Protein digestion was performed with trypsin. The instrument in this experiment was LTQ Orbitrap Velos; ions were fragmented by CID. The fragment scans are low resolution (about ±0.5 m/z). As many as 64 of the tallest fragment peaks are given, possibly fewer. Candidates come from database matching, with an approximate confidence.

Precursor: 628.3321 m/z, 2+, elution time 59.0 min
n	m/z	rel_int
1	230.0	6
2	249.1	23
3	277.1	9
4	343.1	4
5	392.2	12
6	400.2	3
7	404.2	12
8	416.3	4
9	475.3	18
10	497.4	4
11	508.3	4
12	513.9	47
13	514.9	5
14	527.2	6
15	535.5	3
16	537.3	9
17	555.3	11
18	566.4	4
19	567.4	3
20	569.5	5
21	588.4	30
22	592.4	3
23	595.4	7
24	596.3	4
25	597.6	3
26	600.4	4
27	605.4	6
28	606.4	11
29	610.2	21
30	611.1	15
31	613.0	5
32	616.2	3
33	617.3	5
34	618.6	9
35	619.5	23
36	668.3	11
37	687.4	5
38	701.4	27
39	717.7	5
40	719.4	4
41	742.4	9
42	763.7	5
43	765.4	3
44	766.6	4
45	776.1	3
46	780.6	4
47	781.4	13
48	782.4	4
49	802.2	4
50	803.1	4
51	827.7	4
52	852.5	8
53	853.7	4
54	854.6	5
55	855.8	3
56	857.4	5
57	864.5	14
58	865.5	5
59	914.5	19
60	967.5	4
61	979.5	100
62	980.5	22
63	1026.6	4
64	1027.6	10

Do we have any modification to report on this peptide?
No.

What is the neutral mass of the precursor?
1254.650 Da. Working: subtract the proton mass 1.00728 from the m/z, then multiply by 2.

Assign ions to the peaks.
ion	m/z
b3	392.2
y3	404.2
y4	475.3
y8++	497.4
a4	527.2
b4-H2O	537.3
b4	555.3
y5	588.4
prec-H2O++	619.5
b5	668.3
y6	701.4
b6	781.4
b6 M+1	782.4
b7	852.5
y7	864.5
y7 M+1	865.5

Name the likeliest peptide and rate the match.
YVEYIIAQEK, confident, 99%

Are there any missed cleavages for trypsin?
It has none.

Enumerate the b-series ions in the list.
b3, b4, b5, b6 and b7.